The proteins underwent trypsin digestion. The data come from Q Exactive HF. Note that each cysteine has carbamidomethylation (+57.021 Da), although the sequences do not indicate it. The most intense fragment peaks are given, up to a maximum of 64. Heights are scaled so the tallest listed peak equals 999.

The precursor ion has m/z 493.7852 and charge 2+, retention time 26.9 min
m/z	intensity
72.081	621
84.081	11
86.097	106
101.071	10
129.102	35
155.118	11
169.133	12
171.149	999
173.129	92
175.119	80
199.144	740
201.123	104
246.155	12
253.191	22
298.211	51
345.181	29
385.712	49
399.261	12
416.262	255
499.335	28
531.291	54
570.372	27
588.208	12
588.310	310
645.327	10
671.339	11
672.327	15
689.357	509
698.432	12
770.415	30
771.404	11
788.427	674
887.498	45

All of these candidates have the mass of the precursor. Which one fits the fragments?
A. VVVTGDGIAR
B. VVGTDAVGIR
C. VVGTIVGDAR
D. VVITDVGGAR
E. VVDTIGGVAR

VVVTGDGIAR, option A. Matched b and y ions by option: 12 for A, 4 for B, 5 for C, 5 for D and 5 for E.

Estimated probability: 99%
Ion assignments:
- imm V, 72.081
- imm L/I, 86.097
- a2, 171.149
- VT-CO internal, 173.129
- y1, 175.119
- b2, 199.144
- VT internal, 201.123
- y2, 246.155
- b3, 298.211
- y7^2, 345.181
- y8-H2O^2, 385.712
- b4, 399.261
- y4, 416.262
- y5, 531.291
- y6, 588.310
- y7-NH3, 672.327
- y7, 689.357
- y8-H2O, 770.415
- y8-NH3, 771.404
- y8, 788.427
- y9, 887.498